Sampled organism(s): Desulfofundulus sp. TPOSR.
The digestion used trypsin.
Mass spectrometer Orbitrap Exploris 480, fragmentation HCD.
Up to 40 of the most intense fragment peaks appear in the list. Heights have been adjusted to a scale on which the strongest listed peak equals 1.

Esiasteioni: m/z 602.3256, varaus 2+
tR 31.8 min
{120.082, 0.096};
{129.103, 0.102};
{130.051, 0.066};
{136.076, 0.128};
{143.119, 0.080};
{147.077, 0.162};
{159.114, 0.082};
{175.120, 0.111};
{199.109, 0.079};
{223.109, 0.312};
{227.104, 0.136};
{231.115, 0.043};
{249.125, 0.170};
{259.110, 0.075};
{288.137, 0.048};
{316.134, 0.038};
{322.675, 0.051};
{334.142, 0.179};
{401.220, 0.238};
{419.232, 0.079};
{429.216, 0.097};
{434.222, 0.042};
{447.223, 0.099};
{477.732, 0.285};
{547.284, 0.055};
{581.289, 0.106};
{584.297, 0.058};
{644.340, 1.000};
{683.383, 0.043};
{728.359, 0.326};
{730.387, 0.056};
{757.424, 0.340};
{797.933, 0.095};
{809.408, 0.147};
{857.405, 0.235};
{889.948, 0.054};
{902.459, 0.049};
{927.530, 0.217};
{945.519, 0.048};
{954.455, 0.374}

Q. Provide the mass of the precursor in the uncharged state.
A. The neutral mass is 1202.637 Da, from (m/z − 1.00728) × 2.

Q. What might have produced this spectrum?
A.
  EFGIIPGVTDR [99%]

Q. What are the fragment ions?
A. 644.340 is y_6; 757.424 is y_7; 927.530 is y_9; 334.142 is b_3; 249.125 is a_2; 175.120 is y_1; 447.223 is b_4; 429.216 is b_4-H2O; 120.082 is imm F; 419.232 is a_4; 259.110 is b_2-H2O; 547.284 is y_5; 322.675 is y_6(2+); 316.134 is b_3-H2O

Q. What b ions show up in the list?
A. b3 and b4.

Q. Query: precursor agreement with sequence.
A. Theory gives m/z 602.3220; the error is then +5.9 ppm.